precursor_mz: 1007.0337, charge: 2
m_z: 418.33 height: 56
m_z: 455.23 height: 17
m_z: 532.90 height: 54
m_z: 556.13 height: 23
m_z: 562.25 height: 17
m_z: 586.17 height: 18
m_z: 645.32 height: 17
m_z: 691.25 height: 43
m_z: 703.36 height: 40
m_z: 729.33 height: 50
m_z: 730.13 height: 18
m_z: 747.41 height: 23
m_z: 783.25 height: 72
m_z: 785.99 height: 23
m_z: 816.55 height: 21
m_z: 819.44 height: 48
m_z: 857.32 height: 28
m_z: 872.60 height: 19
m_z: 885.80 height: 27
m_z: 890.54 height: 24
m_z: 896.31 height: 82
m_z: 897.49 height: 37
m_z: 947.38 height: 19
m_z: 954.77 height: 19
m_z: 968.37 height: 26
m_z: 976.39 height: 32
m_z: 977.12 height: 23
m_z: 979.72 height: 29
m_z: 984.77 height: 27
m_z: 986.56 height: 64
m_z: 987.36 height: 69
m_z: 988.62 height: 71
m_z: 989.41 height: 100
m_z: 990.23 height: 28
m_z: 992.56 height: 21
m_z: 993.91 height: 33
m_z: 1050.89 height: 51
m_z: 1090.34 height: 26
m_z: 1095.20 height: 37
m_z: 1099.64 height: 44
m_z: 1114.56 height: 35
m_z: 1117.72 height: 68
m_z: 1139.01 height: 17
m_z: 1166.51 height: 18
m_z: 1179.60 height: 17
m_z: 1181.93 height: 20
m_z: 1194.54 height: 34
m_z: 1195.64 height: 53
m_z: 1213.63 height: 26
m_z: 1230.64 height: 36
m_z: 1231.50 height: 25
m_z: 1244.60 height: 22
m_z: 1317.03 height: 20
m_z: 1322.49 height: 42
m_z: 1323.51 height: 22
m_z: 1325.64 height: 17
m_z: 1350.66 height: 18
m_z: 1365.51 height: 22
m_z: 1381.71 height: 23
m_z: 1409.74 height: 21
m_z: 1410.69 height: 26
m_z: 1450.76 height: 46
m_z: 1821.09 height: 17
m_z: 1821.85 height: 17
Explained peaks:
ion	m/z
y4+	418.33
y5+ +D	532.90
y7+ +SA	691.25
y8+ +Q	819.44
y9+ +A	890.54
y11+ +LN	1117.72
y12+ +L	1230.64
y14++ +QV	729.33
b4+	455.23
b5+ +T	556.13
b7+ +QV	783.25
b8+ +L	896.31
b11+ +LNA	1194.54
b12+ +Q	1322.49
b13+ +S	1409.74
y6-H2O+	586.17
b9-NH3+	992.56
a13+	1381.71
b8+ isotope	897.49
y12+ isotope	1231.50
b12+ isotope	1323.51
Match: [Acetyl]-ALEVTQVLLNAQSADGSVR (0.99)
Theoretical neutral mass: 2012.0538 Da; Explained intensity: 38%; Cleavages seen: 10 of 18; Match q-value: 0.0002; Taxon: Ceratopteris richardii; Order not shown by the fragments: A1-V4, Q6-V7, L9-N10, G16-R19

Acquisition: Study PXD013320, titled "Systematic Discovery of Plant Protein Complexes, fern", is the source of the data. The sample was taken from Ceratopteris richardii. Digested with trypsin. The mass spectrometer used for acquisition was Orbitrap Fusion. MS2 resolution: low (0.5 m/z tolerance).